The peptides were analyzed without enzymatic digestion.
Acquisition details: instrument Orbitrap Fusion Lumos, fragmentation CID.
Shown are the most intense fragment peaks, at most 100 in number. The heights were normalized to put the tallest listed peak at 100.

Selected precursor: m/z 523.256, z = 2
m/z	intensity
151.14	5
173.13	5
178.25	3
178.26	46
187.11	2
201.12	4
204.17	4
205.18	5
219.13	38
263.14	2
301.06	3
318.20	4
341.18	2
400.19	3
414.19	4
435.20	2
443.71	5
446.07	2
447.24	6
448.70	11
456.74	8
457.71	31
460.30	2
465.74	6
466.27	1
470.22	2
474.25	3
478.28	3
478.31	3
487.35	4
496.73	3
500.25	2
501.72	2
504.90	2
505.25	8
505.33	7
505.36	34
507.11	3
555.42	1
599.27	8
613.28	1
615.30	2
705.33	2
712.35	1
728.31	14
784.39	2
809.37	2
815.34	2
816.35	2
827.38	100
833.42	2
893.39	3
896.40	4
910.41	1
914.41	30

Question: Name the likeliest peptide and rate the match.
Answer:
#1 DPKEEEVSL	firm, 99%

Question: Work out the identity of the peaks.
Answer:
VS internal	187.11
y2-H2O	201.12
y2	219.13
y3	318.20
b3	341.18
b7^2	414.19
y4	447.24
b8-H2O^2	448.70
y8-H2O^2	456.74
b8^2	457.71
y8^2	465.74
b4	470.22
b5	599.27
PKEEE internal	613.28
y6	705.33
PKEEEV internal	712.35
b6	728.31
b7-H2O	809.37
b7	827.38
y7	833.42
b8-H2O	896.40
b8	914.41

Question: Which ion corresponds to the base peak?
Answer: m/z 827.38 corresponds to b7, i.e. the first 7 residues (DPKEEEV), charge 1+.

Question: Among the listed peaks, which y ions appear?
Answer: y2, y3, y4, y6, y7 and y8.